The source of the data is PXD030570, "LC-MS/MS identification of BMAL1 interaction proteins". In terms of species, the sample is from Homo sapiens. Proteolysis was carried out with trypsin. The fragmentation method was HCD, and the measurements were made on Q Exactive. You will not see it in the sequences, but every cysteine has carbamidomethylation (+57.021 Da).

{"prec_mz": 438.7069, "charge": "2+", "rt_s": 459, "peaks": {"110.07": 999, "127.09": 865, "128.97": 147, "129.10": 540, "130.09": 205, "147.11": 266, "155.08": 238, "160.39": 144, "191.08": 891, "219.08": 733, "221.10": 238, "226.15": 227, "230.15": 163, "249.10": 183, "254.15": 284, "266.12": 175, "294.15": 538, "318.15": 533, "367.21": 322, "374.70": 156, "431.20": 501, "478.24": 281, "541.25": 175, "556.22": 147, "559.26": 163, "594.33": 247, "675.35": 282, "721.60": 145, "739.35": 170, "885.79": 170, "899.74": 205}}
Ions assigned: 147.11 [y1+], 294.15 [y2+], 431.20 [y3+], 559.26 [y4+], 219.08 [b2+], 318.15 [b3+], 129.10 [y1-H2O+], 130.09 [y1-NH3+], 230.15 [y2-CH4SO+], 367.21 [y3-CH4SO+], 541.25 [y4-H2O+], 594.33 [y5-CH4SO+], 155.08 [b2-CH4SO+], 254.15 [b3-CH4SO+], 191.08 [a2+], 266.12 [internal QH], 110.07 [immonium H]
Assignment: M[+15.9949]AVQHM[+15.9949]K 99%
Error: -0.1 ppm | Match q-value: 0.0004 | Protein: Basic helix-loop-helix ARNT-like protein 1 (BMAL1, O00327) | Location: 117-123 | Residues the ladder does not order: M1-A2